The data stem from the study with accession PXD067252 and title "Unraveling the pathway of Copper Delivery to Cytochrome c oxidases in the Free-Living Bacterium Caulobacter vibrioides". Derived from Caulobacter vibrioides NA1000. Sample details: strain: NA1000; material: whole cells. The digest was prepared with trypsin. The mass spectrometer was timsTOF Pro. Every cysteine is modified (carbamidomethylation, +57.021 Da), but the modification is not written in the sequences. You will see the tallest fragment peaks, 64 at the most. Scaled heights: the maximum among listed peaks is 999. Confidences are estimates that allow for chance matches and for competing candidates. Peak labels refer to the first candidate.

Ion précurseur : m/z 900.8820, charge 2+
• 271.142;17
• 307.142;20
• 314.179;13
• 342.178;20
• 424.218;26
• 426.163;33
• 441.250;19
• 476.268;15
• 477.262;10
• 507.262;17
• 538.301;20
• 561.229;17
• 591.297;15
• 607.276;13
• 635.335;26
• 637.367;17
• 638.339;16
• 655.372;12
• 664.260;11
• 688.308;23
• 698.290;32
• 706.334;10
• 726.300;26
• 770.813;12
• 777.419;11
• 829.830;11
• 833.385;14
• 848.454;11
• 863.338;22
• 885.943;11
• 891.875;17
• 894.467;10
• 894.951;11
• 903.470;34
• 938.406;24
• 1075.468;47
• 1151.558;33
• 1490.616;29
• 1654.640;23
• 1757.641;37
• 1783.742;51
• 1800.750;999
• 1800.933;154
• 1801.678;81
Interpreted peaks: y4+ at 476.268, y5+ at 591.297, y6+ at 706.334, y8+ at 938.406, y9+ at 1075.468, y11++ at 688.308, y12+ at 1490.616, b3+ at 426.163, b5+ at 726.300, b6+ at 863.338, b13+ at 1654.640, a5+ at 698.290, p-H2O++ at 891.875, p+ at 1800.750
Rank 1: YFDYHHTMDDTLDK 90%
Formula: C80H109N19O27S
Monoisotopic mass: 1799.7461 Da
Error: +1.9 ppm
Share of listed intensity explained: 64%
Bond coverage: 8 of 13
Protein match: Carboxypeptidase Q (CCNA_02627, A0A0H3CB13)
Residues: 416-429
Observed mass: 1799.749 Da
Residues the ladder does not order: Y1-F2, Y4-H5, T7-M8, T11-D13